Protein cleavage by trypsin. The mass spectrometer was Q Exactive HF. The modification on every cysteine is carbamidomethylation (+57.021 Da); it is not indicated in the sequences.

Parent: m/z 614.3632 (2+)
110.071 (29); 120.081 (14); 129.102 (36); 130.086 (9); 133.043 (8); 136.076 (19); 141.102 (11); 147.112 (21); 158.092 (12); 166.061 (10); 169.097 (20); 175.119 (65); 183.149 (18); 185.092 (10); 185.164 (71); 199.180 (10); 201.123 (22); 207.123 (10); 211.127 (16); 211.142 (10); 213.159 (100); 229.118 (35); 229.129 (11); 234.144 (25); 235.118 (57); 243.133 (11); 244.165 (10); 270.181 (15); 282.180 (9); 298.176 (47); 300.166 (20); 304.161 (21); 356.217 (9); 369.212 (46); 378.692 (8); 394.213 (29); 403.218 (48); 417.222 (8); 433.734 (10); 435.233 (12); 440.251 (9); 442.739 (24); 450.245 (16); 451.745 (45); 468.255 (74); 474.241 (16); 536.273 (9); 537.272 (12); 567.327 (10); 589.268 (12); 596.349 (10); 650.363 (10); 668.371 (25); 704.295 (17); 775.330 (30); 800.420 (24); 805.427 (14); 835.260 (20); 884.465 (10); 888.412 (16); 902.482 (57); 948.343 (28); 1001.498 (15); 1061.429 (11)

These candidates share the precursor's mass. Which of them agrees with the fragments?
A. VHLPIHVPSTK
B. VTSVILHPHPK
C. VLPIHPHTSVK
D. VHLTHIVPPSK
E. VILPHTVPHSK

E, peptide VILPHTVPHSK. b and y ions matched to peaks: 2 for A, 3 for B, 5 for C, 2 for D and 10 for E.

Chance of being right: 99%
Identified fragments: 110.071 imm(H), 129.102 y1-H2O, 130.086 y1-NH3, 147.112 y1, 183.149 int(LP-CO), 185.164 a2, 201.123 int(TV), 207.123 int(PH-CO), 211.142 int(LP), 213.159 b2, 234.144 y2, 235.118 int(PH), 298.176 int(TVP), 394.213 y7-H2O 2+, 403.218 y7 2+, 435.233 int(PHTV), 442.739 y8-H2O 2+, 450.245 y4-H2O, 451.745 y8 2+, 468.255 y4, 567.327 y5, 650.363 y6-H2O, 668.371 y6, 805.427 y7, 884.465 y8-H2O, 902.482 y8